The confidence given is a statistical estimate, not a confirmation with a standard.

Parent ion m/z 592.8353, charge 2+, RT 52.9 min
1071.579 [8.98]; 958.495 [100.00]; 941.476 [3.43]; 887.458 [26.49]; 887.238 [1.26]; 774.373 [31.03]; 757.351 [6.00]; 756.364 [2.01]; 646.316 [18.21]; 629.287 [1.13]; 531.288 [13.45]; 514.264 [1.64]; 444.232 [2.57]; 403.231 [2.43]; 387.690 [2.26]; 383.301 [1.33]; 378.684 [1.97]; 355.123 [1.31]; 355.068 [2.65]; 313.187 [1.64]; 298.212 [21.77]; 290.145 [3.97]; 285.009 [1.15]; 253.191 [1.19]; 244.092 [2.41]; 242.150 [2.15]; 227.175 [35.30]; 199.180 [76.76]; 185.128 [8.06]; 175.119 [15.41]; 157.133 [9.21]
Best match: IIALQDQLDR
Confidence in the match: 99%
Lower-ranked matches: none in contention
PTMs: none | Backbone bonds with an ion: 9 of 9 | Source protein: B30.2/SPRY domain-containing protein (si:ch211-14a17.10, A0A8P4GA14) | Location: 241-250 | Residues the ladder does not order: none
Annotation: 175.119 is y1; 290.145 is y2; 403.231 is y3; 531.288 is y4; 646.316 is y5; 774.373 is y6; 387.690 is y6++; 887.458 is y7; 444.232 is y7++; 958.495 is y8; 1071.579 is y9; 227.175 is b2; 298.212 is b3; 514.264 is y4-NH3; 629.287 is y5-NH3; 756.364 is y6-H2O; 757.351 is y6-NH3; 378.684 is y6-H2O++; 941.476 is y8-NH3; 199.180 is a2; 157.133 is int IA-CO; 185.128 is int IA; 242.150 is int LQ; 244.092 is int QD; 313.187 is int ALQ

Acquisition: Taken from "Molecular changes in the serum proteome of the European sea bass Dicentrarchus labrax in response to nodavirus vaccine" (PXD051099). The specimen is from Dicentrarchus labrax. Recorded for this sample: material: blood serum. The sample was digested using trypsin. Recorded on Orbitrap Exploris 480.